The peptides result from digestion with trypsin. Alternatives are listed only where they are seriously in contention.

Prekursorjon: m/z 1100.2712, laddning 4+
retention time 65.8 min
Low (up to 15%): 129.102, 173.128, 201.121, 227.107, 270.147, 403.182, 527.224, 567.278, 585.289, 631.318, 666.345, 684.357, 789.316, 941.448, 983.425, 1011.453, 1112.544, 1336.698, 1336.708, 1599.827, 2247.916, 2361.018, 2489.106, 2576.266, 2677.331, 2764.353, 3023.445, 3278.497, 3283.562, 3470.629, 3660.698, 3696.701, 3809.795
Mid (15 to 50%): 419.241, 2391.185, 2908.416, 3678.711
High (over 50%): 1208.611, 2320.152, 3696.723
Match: VTSVDSLPEWNFDGSSTGQAPGHDSDVYLKPVAFYPDPFR [0.90]
PTMs: none
Formula: C200H285N49O64
Calculated mass: 4397.0553 Da
Error: +0.1 ppm
Bonds covered: 16 of 39
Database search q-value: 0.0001
Precursor neutral mass: 4397.056 Da
Stretches of unproven order: V1-T2, S3-S6, P8-E9, W10-F12, G14-S15, G18-Q19, P21-L29, P31-A33, F34-Y35, P36-D37, P38-R40
Peaks accounted for:
a_2: 173.128
b_2: 201.121
b_3-H2O: 270.147
int TSVD: 403.182
y_3: 419.241
int PEWN: 527.224
y_5: 631.318
b_7-H2O: 684.357
y_7: 941.448
y_10: 1208.611
y_11: 1336.708
y_20: 2320.152
y_21: 2391.185
y_23: 2576.266
y_24: 2677.331
y_25: 2764.353
y_27: 2908.416
y_28: 3023.445
y_31: 3470.629
y_33-H2O: 3678.711
y_33: 3696.701
y_34: 3809.795